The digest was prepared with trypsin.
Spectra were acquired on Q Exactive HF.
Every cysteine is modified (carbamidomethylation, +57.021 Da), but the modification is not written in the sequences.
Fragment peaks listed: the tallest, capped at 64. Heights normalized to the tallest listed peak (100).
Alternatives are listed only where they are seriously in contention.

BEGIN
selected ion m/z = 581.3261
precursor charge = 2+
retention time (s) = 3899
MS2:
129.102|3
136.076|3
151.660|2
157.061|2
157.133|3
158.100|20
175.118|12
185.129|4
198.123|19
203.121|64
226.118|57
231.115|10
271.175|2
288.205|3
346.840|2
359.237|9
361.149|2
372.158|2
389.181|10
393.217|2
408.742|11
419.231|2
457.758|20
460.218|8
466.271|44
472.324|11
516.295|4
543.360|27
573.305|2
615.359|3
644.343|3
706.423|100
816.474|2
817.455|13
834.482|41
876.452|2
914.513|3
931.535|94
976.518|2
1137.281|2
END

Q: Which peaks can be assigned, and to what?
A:
| m/z | ion |
|---|---|
| 175.118 | y1 |
| 198.123 | internal PQ-CO |
| 203.121 | a2 |
| 226.118 | internal PQ |
| 231.115 | b2 |
| 271.175 | y2-NH3 |
| 288.205 | y2 |
| 408.742 | y7-H2O 2+ |
| 419.231 | internal FATV |
| 457.758 | y8-NH3 2+ |
| 466.271 | y8 2+ |
| 644.343 | internal PQFATV |
| 706.423 | y6 |
| 816.474 | y7-H2O |
| 817.455 | y7-NH3 |
| 834.482 | y7 |
| 914.513 | y8-NH3 |
| 931.535 | y8 |

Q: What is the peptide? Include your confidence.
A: MVPQFATVIR (confidence 0.99)

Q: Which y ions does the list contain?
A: y1, y2, y6, y7 and y8.